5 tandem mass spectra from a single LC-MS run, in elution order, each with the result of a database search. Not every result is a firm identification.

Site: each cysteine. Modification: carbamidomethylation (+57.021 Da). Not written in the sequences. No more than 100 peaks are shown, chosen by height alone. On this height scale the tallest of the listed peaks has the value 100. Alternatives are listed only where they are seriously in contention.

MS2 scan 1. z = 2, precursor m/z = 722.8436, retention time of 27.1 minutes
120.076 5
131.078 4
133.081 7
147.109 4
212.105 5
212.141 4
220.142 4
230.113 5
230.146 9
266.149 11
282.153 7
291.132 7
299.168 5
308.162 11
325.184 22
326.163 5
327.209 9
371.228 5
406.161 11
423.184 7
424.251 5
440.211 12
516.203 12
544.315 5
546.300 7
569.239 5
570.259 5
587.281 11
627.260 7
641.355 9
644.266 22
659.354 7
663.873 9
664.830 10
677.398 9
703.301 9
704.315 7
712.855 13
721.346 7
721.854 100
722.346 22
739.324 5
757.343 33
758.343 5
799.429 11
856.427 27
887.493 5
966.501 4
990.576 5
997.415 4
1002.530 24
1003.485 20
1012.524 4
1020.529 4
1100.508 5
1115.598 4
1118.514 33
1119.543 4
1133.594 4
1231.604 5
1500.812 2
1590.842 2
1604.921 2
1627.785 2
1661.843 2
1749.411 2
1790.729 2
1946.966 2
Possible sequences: no peptide assigned

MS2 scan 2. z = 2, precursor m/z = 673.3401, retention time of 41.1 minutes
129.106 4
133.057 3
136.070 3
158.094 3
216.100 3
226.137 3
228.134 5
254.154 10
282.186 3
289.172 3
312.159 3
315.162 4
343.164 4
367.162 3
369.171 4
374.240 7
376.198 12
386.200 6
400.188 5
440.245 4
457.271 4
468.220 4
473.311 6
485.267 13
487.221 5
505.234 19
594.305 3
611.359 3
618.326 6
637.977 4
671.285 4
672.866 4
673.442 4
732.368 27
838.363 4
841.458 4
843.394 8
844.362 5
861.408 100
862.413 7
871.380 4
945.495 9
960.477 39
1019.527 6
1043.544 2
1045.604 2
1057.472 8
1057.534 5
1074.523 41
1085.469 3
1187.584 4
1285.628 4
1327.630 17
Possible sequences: no reliable match

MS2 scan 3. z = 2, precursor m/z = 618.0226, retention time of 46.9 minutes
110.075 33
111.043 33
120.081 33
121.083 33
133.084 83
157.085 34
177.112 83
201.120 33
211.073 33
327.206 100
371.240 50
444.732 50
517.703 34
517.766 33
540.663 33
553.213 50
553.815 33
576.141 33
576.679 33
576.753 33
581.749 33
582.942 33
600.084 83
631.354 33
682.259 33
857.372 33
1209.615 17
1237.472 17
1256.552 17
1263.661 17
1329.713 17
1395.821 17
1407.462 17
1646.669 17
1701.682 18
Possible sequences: unassigned

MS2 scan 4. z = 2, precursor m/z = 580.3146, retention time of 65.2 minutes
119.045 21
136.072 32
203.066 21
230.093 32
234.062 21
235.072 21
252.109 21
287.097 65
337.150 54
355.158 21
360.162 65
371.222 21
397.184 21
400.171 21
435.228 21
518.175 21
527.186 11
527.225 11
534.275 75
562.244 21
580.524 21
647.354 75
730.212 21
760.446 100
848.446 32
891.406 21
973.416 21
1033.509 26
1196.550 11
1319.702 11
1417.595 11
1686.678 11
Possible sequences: unassigned

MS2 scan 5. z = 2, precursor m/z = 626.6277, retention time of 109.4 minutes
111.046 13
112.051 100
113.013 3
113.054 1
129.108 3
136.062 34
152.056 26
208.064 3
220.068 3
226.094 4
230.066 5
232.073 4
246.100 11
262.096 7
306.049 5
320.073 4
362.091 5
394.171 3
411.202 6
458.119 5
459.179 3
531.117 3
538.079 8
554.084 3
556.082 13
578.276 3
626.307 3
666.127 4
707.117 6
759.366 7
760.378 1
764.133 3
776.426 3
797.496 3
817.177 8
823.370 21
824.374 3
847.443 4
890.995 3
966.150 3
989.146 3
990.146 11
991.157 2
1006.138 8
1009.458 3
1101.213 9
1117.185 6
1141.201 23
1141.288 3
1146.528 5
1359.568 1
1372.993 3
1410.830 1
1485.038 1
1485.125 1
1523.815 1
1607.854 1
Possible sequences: unknown

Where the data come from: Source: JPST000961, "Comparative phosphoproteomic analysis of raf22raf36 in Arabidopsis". Sample source (organism): Arabidopsis thaliana. enzyme=trypsin. The spectra were recorded on TripleTOF 5600.